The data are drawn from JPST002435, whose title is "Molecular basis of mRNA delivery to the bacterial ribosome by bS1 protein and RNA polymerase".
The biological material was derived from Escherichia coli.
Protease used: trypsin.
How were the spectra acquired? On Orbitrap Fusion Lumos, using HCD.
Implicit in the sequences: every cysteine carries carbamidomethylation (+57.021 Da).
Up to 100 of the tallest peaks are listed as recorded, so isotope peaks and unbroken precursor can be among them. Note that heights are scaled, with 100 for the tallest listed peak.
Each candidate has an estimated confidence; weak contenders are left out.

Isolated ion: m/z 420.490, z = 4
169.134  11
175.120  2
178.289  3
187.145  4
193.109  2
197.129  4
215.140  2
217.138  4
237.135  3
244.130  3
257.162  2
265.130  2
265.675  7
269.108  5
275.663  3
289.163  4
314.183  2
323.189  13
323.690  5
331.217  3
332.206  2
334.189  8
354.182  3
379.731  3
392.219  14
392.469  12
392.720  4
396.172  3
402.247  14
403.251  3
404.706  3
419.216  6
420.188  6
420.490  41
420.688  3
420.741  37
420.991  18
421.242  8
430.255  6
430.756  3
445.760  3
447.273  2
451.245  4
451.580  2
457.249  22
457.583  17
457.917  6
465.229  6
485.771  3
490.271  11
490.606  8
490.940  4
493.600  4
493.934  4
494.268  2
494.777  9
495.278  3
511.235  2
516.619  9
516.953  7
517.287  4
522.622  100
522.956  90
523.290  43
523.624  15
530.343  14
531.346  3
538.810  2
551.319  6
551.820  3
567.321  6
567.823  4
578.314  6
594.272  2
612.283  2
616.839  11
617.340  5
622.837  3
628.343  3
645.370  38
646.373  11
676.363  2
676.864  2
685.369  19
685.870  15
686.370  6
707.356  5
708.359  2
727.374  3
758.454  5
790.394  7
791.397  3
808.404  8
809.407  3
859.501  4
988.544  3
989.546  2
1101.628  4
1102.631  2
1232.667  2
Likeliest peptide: IPVHMIETIN[+0.9840]KLNR
How sure: 0.99
PTMs: deamidation on N10; Molecular formula: C74H127N21O21S; Monoisotopic mass: 1677.9236 Da; Intensity explained: 85%; Backbone bonds with an ion: 13 of 13; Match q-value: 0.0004; From protein: RNA polymerase sigma factor RpoD (rpoD, P00579); Neutral mass: 1677.931 Da; Order not fixed by the main ion series: none
Fragment assignments: internal PV-CO = 169.134 | y1 = 175.120 | internal TI-CO = 187.145 | internal PV = 197.129 | internal TI = 215.140 | internal VH = 237.135 | internal N[+0.9840]K = 244.130 | y4-NH3 2+ = 257.162 | y4 2+ = 265.675 | internal HM = 269.108 | y2 = 289.163 | y5 2+ = 323.189 | y5 2+ isotope = 323.690 | internal PVH = 334.189 | y6 2+ = 379.731 | y13 4+ = 392.219 | y13 4+ isotope = 392.469 | y13 4+ 2nd isotope = 392.720 | y3 = 402.247 | y3 isotope = 403.251 | precursor 4+ = 420.490 | precursor 4+ isotope = 420.741 | precursor 4+ 2nd isotope = 420.991 | precursor 4+ 3rd isotope = 421.242 | y7 2+ = 430.255 | y7 2+ isotope = 430.756 | b4 = 447.273 | y11 3+ = 457.249 | y11 3+ isotope = 457.583 | y11 3+ 2nd isotope = 457.917 | internal PVHM = 465.229 | y8-H2O 2+ = 485.771 | y12 3+ = 490.271 | y12 3+ isotope = 490.606 | y12 3+ 2nd isotope = 490.940 | y8 2+ = 494.777 | y8 2+ isotope = 495.278 | internal HMIE = 511.235 | y13 3+ = 522.622 | y13 3+ isotope = 522.956 | y13 3+ 2nd isotope = 523.290 | y13 3+ 3rd isotope = 523.624 | y4 = 530.343 | y4 isotope = 531.346 | y9 2+ = 551.319 | y9 2+ isotope = 551.820 | b5 = 578.314 | y10 2+ = 616.839 | y10 2+ isotope = 617.340 | y5-NH3 = 628.343 | y5 = 645.370 | y5 isotope = 646.373 | y11-H2O 2+ = 676.363 | y11-H2O 2+ isotope = 676.864 | y11 2+ = 685.369 | y11 2+ isotope = 685.870 | y11 2+ 2nd isotope = 686.370 | internal PVHMIE = 707.356 | internal PVHMIE isotope = 708.359 | y6 = 758.454 | y7 = 859.501 | y8 = 988.544 | y8 isotope = 989.546 | y9 = 1101.628 | y9 isotope = 1102.631 | y10 = 1232.667